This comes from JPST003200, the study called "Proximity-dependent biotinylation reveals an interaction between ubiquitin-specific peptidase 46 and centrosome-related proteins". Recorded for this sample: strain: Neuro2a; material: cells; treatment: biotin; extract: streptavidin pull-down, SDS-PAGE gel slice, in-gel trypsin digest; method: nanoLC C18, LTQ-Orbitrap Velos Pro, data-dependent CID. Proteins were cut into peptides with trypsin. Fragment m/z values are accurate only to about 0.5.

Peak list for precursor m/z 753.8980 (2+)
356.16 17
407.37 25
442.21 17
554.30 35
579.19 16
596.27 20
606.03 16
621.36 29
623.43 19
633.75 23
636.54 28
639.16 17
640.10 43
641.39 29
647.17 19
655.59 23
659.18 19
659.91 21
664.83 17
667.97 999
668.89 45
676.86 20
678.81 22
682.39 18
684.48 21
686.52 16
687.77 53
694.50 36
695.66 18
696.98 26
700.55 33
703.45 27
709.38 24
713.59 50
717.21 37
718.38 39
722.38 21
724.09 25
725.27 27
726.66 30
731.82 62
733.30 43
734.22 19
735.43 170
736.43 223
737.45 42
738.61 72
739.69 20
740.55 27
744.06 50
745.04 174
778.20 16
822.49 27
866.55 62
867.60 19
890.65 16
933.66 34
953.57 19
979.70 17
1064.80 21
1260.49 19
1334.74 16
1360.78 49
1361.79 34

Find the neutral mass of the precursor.
Multiplying (m/z − 1.00728) by 2 gives a neutral mass of 1505.781 Da.

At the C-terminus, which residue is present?
K, lysine.

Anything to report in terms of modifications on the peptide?
Yes, specifically oxidation on M10.

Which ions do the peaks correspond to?
407.37 is y3; 554.30 is y4; 738.61 is y6; 866.55 is y7; 667.97 is y11(2+); 641.39 is b6; 953.57 is b9; 1360.78 is b12; 822.49 is b8-H2O; 745.04 is p-H2O(2+); 739.69 is y6+i; 867.60 is y7+i; 1361.79 is b12+i

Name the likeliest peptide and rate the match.
ATPEEIQALM[Oxidation]FLK
Confidence in the match: 99%

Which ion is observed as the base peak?
The ion y11(2+) accounts for m/z 667.97: the last 11 residues (PEEIQALMFLK), charge 2+.

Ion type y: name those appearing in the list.
y3, y4, y6, y7 and y11.